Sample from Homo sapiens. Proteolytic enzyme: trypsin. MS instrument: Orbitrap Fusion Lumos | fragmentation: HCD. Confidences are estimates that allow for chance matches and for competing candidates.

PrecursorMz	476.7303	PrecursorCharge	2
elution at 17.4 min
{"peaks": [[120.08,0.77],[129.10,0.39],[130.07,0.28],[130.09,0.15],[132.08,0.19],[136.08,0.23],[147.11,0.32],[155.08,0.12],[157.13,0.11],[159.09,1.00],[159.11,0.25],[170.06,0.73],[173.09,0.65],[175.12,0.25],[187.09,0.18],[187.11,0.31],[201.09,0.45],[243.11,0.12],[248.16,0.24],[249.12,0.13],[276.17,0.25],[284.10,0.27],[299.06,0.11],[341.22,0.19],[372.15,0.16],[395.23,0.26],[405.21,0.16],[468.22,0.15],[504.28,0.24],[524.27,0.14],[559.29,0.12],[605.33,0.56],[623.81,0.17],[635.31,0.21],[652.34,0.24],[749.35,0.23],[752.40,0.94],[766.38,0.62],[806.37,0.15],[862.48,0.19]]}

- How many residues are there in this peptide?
  Residue count: 7.

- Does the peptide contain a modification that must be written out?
  No modifications to list.

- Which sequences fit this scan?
  WNQEFTK
How sure: 99%
Runners-up: none

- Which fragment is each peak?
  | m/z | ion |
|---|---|
| 147.11 | y1 |
| 248.16 | y2 |
| 395.23 | y3 |
| 524.27 | y4 |
| 652.34 | y5 |
| 766.38 | y6 |
| 129.10 | y1-H2O |
| 130.09 | y1-NH3 |
| 635.31 | y5-NH3 |
| 749.35 | y6-NH3 |
| 284.10 | b2-NH3 |
| 468.22 | p-NH3++ |
| 372.15 | internal NQE |
| 120.08 | Imm-F |
| 159.09 | Imm-W |

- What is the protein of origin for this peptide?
  Endoribonuclease Dicer (DICER1, Q9UPY3), residues 138 to 144.